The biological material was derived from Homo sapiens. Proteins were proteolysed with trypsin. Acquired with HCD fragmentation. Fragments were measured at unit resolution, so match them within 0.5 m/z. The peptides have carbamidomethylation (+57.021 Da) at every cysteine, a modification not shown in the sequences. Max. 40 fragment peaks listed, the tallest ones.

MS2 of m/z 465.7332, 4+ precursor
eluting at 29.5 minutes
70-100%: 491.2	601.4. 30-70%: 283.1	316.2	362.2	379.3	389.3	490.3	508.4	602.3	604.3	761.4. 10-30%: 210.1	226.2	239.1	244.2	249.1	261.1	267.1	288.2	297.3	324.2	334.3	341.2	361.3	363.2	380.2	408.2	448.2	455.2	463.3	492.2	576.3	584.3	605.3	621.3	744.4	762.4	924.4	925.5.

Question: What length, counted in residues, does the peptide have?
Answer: 15 residues.

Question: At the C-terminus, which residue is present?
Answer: Lysine, written K.

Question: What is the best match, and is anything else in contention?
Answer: QLHEIPAFYCPDKNK, probability 0.99

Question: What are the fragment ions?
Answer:
y5	601.4
b4	508.4
b3-NH3	362.2
b4-H2O	490.3
y5 13C	602.3
y6	761.4
b3	379.3
y3	389.3
b5 or b10-H2O++	621.3
y2	261.1
y7	924.4
b3-H2O	361.3
b3-NH3 13C	363.2
y6-NH3	744.4
y6 13C	762.4
y2-NH3	244.2

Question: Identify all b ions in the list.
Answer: b3 and b4.